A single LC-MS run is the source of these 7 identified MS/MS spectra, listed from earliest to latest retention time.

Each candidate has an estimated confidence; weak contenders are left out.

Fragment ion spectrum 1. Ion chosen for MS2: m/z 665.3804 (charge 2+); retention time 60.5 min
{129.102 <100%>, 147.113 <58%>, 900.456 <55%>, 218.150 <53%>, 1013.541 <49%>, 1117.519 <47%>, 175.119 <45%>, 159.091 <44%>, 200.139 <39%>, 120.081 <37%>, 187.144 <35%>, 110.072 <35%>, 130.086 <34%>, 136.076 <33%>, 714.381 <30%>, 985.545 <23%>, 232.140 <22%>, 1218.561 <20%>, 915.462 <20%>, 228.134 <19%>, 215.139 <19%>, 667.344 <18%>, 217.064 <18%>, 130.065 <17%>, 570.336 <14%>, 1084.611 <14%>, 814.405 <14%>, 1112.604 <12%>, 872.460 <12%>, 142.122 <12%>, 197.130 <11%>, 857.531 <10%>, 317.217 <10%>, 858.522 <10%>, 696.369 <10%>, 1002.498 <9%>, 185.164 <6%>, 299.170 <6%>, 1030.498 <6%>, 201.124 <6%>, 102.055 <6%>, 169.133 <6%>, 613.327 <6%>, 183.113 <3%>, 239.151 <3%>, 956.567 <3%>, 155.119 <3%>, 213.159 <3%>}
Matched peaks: 102.06 -> Imm-E, 129.10 -> y(1)-H2O, 130.09 -> y(1)-NH3, 147.11 -> y(1), 159.09 -> Imm-W, 200.14 -> y(2)-H2O, 201.12 -> y(2)-NH3, 218.15 -> y(2), 239.15 -> b(2)-NH3, 317.22 -> y(3), 613.33 -> b(5), 696.37 -> b(6)-H2O, 714.38 -> b(6), 872.46 -> a(7), 900.46 -> b(7), 985.55 -> a(8), 1013.54 -> b(8), 1084.61 -> a(9), 1112.60 -> b(9)
Possible sequences:
- VRDEITWLVAK	0.99
Probable second peptide in the scan: ITSDTFSEIYR, charge 2, m/z 666.33; its peaks: 175.12 -> y(1), 215.14 -> b(2), 667.34 -> y(5), 814.41 -> y(6), 915.46 -> y(7), 1117.52 -> y(9), 1218.56 -> y(10)

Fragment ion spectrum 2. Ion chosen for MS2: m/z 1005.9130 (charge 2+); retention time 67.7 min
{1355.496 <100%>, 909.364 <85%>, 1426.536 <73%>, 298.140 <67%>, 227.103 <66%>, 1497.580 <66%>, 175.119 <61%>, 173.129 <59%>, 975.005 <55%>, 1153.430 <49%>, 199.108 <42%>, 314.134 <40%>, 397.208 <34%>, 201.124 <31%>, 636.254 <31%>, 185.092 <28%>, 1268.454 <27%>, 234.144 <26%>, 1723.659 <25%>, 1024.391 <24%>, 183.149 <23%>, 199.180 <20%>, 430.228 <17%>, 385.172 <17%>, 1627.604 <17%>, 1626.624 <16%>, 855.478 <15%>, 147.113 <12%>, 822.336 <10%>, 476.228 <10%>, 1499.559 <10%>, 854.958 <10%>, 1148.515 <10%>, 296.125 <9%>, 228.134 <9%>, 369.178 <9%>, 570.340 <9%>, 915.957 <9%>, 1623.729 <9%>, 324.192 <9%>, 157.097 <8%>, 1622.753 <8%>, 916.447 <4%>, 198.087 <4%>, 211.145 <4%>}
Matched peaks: 157.10 -> int. SP-CO, 173.13 -> a(2), 175.12 -> y(1), 185.09 -> int. SP, 199.11 -> int. PE-CO, 201.12 -> b(2), 227.10 -> int. PE, 296.13 -> int. SPE-H2O, 298.14 -> int. PEA, 314.13 -> int. SPE, 369.18 -> int. PEAA, 385.17 -> int. SPEA, 476.23 -> y(3), 636.25 -> y(4), 822.34 -> y(5), 909.36 -> y(6), 1024.39 -> y(7), 1153.43 -> y(8), 1268.45 -> y(9), 1355.50 -> y(10), 1426.54 -> y(11), 1497.58 -> y(12), 1626.62 -> y(13), 1723.66 -> y(14)
Possible sequences:
- SISPEAASDEDSWC(cam)WDR	0.99

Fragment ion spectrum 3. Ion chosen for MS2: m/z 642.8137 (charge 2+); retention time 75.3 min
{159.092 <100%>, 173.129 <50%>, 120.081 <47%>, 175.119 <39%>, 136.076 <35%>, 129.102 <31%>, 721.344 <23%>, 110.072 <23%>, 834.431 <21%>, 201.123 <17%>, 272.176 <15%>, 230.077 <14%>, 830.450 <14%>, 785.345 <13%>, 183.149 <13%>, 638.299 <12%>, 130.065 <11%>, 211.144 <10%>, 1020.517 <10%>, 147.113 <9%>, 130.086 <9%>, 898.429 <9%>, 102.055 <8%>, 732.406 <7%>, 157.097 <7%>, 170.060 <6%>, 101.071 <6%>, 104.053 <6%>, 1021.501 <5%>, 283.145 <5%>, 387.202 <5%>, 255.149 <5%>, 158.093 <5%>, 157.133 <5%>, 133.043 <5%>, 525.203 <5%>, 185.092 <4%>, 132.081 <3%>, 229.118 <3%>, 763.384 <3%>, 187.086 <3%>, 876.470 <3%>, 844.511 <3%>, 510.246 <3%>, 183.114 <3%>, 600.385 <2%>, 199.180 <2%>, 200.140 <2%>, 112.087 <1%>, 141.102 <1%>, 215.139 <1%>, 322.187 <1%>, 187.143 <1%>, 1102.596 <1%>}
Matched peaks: 101.07 -> Imm-Q, 104.05 -> Imm-M, 112.09 -> Imm-R-NH3, 120.08 -> Imm-F, 158.09 -> y(1)-NH3, 159.09 -> Imm-W, 173.13 -> a(2), 175.12 -> y(1), 183.11 -> b(2)-H2O, 201.12 -> b(2), 322.19 -> y(2), 387.20 -> b(3), 510.25 -> y(4), 721.34 -> y(6)-CH4SO, 785.35 -> y(6), 834.43 -> y(7)-CH4SO, 898.43 -> y(7)
Possible sequences:
- SLWLM(ox)QGMFR	0.99

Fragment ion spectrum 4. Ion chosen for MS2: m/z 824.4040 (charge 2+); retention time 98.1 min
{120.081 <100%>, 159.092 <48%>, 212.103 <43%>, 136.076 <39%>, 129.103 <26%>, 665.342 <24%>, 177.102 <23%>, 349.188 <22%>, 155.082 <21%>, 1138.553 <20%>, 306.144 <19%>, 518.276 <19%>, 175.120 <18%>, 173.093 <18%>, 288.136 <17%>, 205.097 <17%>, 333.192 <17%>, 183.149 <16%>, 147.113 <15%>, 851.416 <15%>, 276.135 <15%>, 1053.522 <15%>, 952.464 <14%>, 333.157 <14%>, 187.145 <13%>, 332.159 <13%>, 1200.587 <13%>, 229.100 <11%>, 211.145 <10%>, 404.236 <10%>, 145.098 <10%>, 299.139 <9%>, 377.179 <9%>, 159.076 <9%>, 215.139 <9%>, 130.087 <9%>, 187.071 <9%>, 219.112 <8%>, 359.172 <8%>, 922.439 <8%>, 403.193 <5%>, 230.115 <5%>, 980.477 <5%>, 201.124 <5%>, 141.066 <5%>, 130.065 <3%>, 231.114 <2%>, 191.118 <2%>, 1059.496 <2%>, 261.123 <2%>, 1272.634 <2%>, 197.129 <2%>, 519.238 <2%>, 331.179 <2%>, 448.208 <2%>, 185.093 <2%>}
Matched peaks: 120.08 -> Imm-F, 129.10 -> y(1)-H2O, 130.09 -> y(1)-NH3, 141.07 -> int. TG-H2O, 145.10 -> a(2), 147.11 -> y(1), 155.08 -> b(2)-H2O, 159.08 -> int. TG, 159.09 -> Imm-W, 173.09 -> b(2), 177.10 -> int. GF-CO, 191.12 -> int. FA-CO, 205.10 -> int. GF, 212.10 -> b(3)-H2O, 219.11 -> int. FA, 230.12 -> b(3), 276.14 -> int. GFA, 288.14 -> int. TW, 306.14 -> int. TGF, 333.16 -> int. FNA, 333.19 -> y(2), 349.19 -> a(4), 359.17 -> b(4)-H2O, 377.18 -> b(4), 404.24 -> y(3), 518.28 -> y(4), 519.24 -> int. WFNA, 665.34 -> y(5), 851.42 -> y(6), 952.46 -> y(7), 1053.52 -> y(8), 1200.59 -> y(9)
Possible sequences:
- ATGFAFTTWFNAWK	0.99

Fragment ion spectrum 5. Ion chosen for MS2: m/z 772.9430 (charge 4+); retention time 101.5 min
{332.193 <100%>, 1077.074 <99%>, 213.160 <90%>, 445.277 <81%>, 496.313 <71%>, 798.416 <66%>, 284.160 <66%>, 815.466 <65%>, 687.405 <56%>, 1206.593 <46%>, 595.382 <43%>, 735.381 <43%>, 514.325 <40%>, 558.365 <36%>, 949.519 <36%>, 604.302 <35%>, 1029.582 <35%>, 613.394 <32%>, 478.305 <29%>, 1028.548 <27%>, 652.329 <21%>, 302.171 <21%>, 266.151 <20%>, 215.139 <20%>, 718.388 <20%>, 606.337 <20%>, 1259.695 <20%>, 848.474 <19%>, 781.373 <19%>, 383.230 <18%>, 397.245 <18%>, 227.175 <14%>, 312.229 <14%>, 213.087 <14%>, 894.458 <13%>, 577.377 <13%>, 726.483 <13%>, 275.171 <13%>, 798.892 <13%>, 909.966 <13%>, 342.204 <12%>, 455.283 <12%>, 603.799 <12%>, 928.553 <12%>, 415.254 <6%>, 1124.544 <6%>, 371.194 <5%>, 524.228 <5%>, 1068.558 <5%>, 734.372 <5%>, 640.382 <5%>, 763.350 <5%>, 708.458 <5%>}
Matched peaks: 213.16 -> b(2), 215.14 -> int. LT, 227.18 -> int. II, 266.15 -> int. PPA, 275.17 -> y(3), 284.16 -> int. VTT-H2O, 302.17 -> int. VTT, 312.23 -> b(3), 332.19 -> y(4), 371.19 -> int. LQE, 415.25 -> int. LVTT, 445.28 -> y(5), 496.31 -> b(5)-H2O, 514.33 -> b(5), 558.37 -> y(6), 595.38 -> b(6)-H2O, 613.39 -> b(6), 652.33 -> int. PPAEEK, 687.41 -> y(7), 708.46 -> b(7)-H2O, 718.39 -> y(20)+++, 726.48 -> b(7), 815.47 -> y(8), 928.55 -> y(9), 1028.55 -> y(19)++, 1029.58 -> y(10), 1068.56 -> y(20)-NH3++, 1077.07 -> y(20)++, 1259.70 -> y(12)
Possible sequences:
- VLVTTVIPLPPAEEKELTETLQEIIGAGK	0.99

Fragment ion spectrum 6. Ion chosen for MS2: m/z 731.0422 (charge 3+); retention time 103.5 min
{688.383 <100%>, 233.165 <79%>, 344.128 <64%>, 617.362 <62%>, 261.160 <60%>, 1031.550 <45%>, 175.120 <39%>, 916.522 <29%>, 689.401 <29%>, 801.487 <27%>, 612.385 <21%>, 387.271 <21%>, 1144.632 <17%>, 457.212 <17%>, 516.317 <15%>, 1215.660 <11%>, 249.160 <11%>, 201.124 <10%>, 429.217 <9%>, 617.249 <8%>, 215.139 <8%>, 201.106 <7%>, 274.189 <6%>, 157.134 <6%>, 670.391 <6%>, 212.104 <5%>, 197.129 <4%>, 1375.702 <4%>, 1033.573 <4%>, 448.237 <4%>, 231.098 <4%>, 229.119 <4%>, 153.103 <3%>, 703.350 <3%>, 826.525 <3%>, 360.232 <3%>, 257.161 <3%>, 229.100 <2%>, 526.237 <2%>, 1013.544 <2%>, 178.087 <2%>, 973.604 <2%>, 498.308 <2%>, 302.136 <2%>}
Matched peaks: 175.12 -> y(1), 197.13 -> int. VP, 201.11 -> int. PM-CO, 201.12 -> int. DL-CO, 229.10 -> int. PM, 229.12 -> int. DL, 231.10 -> int. TE, 233.17 -> a(2), 257.16 -> y(2)-NH3, 261.16 -> b(2), 274.19 -> y(2), 302.14 -> int. ATE, 344.13 -> int. PMD, 360.23 -> b(3), 387.27 -> y(3), 457.21 -> int. PMDL, 498.31 -> y(4)-H2O, 516.32 -> y(4), 617.25 -> int. PMDLC(cam), 617.36 -> y(5), 670.39 -> y(6)-H2O, 703.35 -> b(6), 801.49 -> y(7), 916.52 -> y(8), 1013.54 -> y(9)-H2O, 1031.55 -> y(9), 1144.63 -> y(10), 1215.66 -> y(11), 1375.70 -> y(12)
Possible sequences:
- FIVPMDLC(cam)ALDDLATELVR	0.99

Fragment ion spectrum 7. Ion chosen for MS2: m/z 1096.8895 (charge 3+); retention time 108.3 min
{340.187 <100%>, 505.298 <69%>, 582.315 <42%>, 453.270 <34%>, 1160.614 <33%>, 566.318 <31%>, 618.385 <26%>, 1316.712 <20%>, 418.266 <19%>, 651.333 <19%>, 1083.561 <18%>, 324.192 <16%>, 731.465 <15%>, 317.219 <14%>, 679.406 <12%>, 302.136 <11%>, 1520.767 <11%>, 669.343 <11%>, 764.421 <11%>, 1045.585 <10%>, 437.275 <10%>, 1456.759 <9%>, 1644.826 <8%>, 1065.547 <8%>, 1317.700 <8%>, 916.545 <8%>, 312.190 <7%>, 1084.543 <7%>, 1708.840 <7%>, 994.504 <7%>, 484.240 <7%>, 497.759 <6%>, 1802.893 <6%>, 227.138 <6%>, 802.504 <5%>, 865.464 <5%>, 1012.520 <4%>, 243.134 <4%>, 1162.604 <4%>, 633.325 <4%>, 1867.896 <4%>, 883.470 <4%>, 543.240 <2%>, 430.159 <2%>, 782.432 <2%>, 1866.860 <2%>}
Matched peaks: 227.14 -> b(2), 243.13 -> int. LE, 302.14 -> int. TEA, 317.22 -> y(3), 324.19 -> b(3), 340.19 -> int. PLE, 418.27 -> y(4), 430.16 -> int. DENA, 437.28 -> b(4), 453.27 -> int. LPLE, 505.30 -> y(5), 566.32 -> b(5), 582.32 -> int. PLELE, 618.39 -> y(6), 669.34 -> int. PLELES, 679.41 -> b(6), 731.47 -> y(7), 802.50 -> y(8), 916.55 -> y(9), 1045.59 -> y(10), 1160.61 -> y(11), 1316.71 -> y(13), 1456.76 -> y(15)-CH4SO, 1520.77 -> y(15), 1644.83 -> p++, 1708.84 -> y(17), 1802.89 -> y(19)-CH4SO
Possible sequences:
- (ac)-ALPLELESLTEAISAGMGM(ox)GVDENALISTLGK	0.95
- (ac)-ALPLELESLTEAISAGM(ox)GMGVDENALISTLGK	0.05
Positional isomers that this scan does not fully resolve.

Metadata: The sample was taken from Arabidopsis thaliana. Sample details: strain: Col-0; material: roots; treatment: naphthyl acetic acid; dose: 5 µM; time: 3 days after treatment (17 days growth); medium: 0.3x Murashige and Skoog, 1% sucrose, liquid; extract: anti-GFP co-immunoprecipitation of crosslinked microsomes. Cleavage enzyme: trypsin. MS instrument: Q Exactive.